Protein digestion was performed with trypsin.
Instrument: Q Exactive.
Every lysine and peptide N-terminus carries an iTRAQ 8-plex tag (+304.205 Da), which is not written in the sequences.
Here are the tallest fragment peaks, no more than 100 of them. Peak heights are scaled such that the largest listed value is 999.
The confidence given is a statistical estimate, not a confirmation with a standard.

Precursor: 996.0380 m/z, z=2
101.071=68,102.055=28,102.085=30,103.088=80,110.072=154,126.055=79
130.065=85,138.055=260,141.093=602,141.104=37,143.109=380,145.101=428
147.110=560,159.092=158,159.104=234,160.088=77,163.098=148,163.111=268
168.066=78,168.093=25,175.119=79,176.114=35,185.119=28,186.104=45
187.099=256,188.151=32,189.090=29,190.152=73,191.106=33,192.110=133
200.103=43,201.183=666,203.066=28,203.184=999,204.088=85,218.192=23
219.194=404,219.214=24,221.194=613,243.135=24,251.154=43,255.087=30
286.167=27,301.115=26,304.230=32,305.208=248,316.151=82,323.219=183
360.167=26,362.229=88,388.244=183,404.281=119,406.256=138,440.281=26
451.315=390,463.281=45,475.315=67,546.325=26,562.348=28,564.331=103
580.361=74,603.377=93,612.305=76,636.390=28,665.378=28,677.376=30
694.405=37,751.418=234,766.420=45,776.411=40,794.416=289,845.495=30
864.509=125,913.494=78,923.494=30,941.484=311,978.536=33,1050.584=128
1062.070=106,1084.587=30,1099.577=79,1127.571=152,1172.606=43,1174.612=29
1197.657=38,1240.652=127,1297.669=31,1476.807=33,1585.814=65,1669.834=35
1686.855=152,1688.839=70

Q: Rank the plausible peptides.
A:
#1 TGTTEFWLGNEK (0.99)

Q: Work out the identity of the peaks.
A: imm. E at 102.055 | imm. W at 159.092 | int(GNE) at 301.115 | b(1) at 406.256 | y(1) at 451.315 | b(2) at 463.281 | b(3)-H2O at 546.325 | y(2)-H2O at 562.348 | b(3) at 564.331 | y(2) at 580.361 | b(4) at 665.378 | y(3)-NH3 at 677.376 | y(3) at 694.405 | y(4) at 751.418 | a(5) at 766.420 | b(5)-H2O at 776.411 | b(5) at 794.416 | y(5) at 864.509 | a(6) at 913.494 | b(6)-H2O at 923.494 | b(6) at 941.484 | y(6) at 1050.584 | a(7) at 1099.577 | b(7) at 1127.571 | y(7) at 1197.657 | b(8) at 1240.652 | b(9) at 1297.669 | y(11) at 1585.814

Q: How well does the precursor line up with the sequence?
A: The m/z calculates to 996.0383, so the error is -0.3 ppm.

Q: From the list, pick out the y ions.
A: y1, y2, y3, y4, y5, y6, y7 and y11.

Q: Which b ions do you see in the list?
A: b1, b2, b3, b4, b5, b6, b7, b8 and b9.